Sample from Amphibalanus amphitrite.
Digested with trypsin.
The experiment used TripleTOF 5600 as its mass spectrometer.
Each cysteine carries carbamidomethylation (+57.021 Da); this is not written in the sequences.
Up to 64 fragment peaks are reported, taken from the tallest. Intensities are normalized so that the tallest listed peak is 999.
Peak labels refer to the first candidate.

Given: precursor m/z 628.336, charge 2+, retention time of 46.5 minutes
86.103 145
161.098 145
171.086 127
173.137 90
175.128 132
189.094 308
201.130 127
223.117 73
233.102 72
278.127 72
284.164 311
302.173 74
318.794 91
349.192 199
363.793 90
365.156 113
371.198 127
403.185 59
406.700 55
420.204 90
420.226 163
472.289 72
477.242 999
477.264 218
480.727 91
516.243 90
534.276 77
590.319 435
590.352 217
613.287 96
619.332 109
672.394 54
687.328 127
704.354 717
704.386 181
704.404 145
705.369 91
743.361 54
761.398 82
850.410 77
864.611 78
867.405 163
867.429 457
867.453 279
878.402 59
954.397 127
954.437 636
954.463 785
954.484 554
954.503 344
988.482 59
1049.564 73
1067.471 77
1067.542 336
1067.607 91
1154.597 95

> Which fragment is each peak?
349.192 y3, 420.226 y4, 477.242 y5, 590.319 y6, 704.354 y7, 867.429 y8, 954.463 y9, 1067.542 y10, 534.276 y10 2+, 1154.597 y11, 189.094 b2, 302.173 b3, 403.185 y4-NH3, 687.328 y7-NH3, 850.410 y8-NH3, 1049.564 y10-H2O, 284.164 b3-H2O, 371.198 b4-H2O, 761.398 b7-H2O, 161.098 a2, 619.332 precursor-H2O 2+, 705.369 y7 isotope

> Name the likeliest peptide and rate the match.
* TSLSYNIGASSR, probability 99%